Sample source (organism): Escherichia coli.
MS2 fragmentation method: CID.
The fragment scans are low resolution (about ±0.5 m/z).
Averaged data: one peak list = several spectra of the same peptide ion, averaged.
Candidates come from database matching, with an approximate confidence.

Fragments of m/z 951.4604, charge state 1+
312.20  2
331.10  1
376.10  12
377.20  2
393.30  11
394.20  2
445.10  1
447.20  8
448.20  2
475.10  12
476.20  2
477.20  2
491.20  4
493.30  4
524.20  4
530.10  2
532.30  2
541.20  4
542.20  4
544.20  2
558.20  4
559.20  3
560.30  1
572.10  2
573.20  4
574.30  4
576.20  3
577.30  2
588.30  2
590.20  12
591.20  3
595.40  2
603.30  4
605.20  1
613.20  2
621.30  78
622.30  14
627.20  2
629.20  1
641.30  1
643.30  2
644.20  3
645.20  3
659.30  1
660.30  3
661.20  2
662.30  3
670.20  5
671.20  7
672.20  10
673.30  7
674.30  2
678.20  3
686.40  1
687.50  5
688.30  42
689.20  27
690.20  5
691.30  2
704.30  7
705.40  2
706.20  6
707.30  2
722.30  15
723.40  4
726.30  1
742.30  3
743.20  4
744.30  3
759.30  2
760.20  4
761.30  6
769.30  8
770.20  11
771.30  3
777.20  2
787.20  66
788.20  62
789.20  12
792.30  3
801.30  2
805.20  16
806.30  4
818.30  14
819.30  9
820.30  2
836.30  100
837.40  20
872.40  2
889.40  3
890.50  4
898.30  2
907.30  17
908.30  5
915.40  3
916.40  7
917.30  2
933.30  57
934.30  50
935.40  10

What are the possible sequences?
1. DNTPMFVK (high, 99%)

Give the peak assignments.
m/z 376.10: y3-NH3
m/z 377.20: y3-NH3 isotope
m/z 393.30: y3
m/z 394.20: y3 isotope
m/z 621.30: y5
m/z 622.30: y5 isotope
m/z 688.30: b6-H2O
m/z 722.30: y6
m/z 723.40: y6 isotope
m/z 787.20: b7-H2O
m/z 805.20: b7
m/z 806.30: b7 isotope
m/z 818.30: y7-H2O
m/z 819.30: y7-H2O isotope
m/z 836.30: y7
m/z 837.40: y7 isotope
m/z 933.30: parent-H2O

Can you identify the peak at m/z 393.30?
That peak, m/z 393.30, is y3: the last 3 residues (FVK), charge 1+.

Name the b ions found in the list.
b7.

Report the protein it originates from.
Glyceraldehyde-3-phosphate dehydrogenase A (gapA, P0A9B2), residues 125 to 132.